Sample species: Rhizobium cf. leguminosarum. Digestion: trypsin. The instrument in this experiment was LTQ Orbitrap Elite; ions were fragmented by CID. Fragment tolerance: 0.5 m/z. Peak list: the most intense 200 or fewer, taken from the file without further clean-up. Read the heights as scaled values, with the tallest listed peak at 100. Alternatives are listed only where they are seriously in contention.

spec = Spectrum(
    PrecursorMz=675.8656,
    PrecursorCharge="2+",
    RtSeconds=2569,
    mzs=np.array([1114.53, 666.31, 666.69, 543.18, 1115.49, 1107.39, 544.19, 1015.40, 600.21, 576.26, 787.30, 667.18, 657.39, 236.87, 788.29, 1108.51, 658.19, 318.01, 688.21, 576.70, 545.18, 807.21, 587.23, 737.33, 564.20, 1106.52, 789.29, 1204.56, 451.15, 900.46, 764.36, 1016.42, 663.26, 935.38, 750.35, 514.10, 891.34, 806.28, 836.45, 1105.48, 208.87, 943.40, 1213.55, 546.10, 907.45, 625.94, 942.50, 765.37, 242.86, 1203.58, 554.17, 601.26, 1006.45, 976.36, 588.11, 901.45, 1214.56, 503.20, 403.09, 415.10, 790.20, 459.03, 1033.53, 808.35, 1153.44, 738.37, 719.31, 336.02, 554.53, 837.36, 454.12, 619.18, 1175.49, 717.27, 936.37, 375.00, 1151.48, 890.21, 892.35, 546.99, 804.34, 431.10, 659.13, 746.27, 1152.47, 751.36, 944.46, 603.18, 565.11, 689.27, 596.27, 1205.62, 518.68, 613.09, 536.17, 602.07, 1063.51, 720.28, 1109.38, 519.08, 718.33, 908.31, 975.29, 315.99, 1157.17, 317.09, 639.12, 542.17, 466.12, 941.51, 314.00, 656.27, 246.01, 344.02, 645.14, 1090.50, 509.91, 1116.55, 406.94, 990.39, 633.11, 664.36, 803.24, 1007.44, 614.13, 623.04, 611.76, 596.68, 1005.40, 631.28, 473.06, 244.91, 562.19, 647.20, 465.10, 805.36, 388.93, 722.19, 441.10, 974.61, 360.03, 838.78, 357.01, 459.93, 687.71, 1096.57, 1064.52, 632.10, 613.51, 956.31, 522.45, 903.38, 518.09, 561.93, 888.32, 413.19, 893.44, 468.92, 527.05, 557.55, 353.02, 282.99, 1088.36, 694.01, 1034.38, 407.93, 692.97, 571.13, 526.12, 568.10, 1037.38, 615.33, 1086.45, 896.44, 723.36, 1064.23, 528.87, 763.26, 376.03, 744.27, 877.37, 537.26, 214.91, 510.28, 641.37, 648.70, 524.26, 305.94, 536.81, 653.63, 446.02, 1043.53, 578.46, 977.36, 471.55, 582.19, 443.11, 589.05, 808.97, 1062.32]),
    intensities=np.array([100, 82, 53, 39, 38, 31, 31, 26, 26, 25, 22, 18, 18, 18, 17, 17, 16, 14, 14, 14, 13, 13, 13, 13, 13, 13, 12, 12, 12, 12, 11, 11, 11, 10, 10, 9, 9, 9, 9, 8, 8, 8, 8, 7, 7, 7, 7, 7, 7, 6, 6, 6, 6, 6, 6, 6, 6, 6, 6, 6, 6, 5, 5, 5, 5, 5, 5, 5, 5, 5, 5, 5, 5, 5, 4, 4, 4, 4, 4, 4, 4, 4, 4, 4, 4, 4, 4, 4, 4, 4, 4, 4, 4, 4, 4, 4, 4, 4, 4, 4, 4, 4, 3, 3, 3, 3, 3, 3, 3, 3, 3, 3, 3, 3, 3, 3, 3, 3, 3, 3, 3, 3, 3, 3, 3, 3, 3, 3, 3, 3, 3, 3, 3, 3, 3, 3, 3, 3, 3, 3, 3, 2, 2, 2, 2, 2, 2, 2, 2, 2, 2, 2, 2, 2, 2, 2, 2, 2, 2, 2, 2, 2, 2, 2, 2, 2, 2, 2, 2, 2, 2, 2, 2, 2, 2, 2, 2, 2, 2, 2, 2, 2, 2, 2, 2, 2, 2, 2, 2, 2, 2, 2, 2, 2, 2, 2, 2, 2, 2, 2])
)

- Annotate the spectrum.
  {"246.01": "y_2", "587.23": "y_5", "688.21": "y_6", "787.30": "y_7", "900.46": "y_8", "1015.40": "y_9", "1114.53": "y_10", "1213.55": "y_11", "451.15": "b_4", "564.20": "b_5", "663.26": "b_6", "764.36": "b_7", "976.36": "b_9", "1105.48": "b_10", "1204.56": "b_11", "318.01": "b_3-H2O", "746.27": "b_7-H2O", "536.17": "a_5", "666.69": "precursor-H2O 2+", "565.11": "b_5 iso1", "588.11": "y_5 iso1", "664.36": "b_6 iso1", "689.27": "y_6 iso1", "765.37": "b_7 iso1", "901.45": "y_8 iso1", "977.36": "b_9 iso1", "1016.42": "y_9 iso1", "1115.49": "y_10 iso1", "1205.62": "b_11 iso1", "1214.56": "y_11 iso1"}

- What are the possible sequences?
  1. HVVDIVTPDEVK (prob. 0.99)

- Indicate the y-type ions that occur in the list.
  y2, y5, y6, y7, y8, y9, y10 and y11.

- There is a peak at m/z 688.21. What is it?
  m/z 688.21: y_6, the last 6 residues (TPDEVK), charge 1+.

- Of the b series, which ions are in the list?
  b4, b5, b6, b7, b9, b10 and b11.

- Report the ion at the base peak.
  It is y_10 at m/z 1114.53: the last 10 residues (VDIVTPDEVK), charge 1+.